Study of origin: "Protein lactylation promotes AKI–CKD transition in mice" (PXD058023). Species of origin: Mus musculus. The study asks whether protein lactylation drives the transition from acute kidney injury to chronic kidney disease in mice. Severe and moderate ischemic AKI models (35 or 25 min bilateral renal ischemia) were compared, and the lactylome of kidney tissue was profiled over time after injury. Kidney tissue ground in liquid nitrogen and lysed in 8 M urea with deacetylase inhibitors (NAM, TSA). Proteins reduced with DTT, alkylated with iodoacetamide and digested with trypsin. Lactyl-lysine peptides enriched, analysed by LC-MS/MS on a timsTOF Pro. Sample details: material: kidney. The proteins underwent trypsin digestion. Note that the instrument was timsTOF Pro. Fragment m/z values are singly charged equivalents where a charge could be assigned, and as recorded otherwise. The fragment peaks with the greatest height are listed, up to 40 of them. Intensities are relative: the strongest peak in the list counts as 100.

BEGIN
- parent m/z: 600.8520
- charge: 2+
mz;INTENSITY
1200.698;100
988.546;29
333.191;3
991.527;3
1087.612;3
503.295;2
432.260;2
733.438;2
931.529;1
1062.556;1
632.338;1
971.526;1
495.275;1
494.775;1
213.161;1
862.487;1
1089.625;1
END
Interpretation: IVGDK[+86.0368]VAVWK (0.90)
Molecular formula: C57H93N13O15
Monoisotopic mass: 1199.6914 Da
Explained intensity: 94%
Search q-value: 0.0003
Neutral mass: 1199.689 Da
Explained peaks:
m/z 333.191: y2
m/z 432.260: y3
m/z 503.295: y4
m/z 931.529: y7
m/z 988.546: y8
m/z 494.775: y8²⁺
m/z 1087.612: y9
m/z 213.161: b2
m/z 971.526: y8-NH3
m/z 1200.698: prec
m/z 495.275: y8²⁺ iso1